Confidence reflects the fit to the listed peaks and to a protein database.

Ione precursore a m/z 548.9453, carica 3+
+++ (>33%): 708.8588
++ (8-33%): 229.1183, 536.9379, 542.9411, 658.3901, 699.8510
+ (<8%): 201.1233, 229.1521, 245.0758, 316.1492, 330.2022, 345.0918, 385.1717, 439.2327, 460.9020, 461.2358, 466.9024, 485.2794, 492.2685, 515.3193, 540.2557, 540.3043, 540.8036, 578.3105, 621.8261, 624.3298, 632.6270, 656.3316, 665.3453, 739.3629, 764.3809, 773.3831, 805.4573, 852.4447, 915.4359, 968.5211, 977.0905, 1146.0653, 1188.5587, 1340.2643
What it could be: {"VESSSGEAFHVGKTPI": "secure"}
Modified residues: none
Precursor mass error: -0.9 ppm
Share of listed intensity explained: 69%
Cleavages seen: 9 of 15
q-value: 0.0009
Precursor neutral mass: 1643.814 Da
Residues whose order the peaks leave open: G6-E7, A8-V11, G12-K13, P15-I16
Fragment annotation: 201.1233 is a2 | 229.1183 is b2 | 229.1521 is y2 | 316.1492 is b3 | 330.2022 is y3 | 385.1717 is b4-H2O | 485.2794 is y9++ | 515.3193 is y5 | 542.9411 is p-H2O+++ | 578.3105 is y11++ | 621.8261 is y12++ | 656.3316 is y13-H2O++ | 665.3453 is y13++ | 699.8510 is y14-H2O++ | 708.8588 is y14++ | 764.3809 is y15-H2O++ | 773.3831 is y15++

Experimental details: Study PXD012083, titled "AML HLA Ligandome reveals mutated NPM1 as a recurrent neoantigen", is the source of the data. The sample was obtained from Homo sapiens. Experimental condition: material: peripheral blood mononuclear cells; clinical group: acute myeloid leukemia; extract: HLA-bound peptides (immunoprecipitation). The peptides were analyzed without enzymatic digestion. Fragmentation: CID.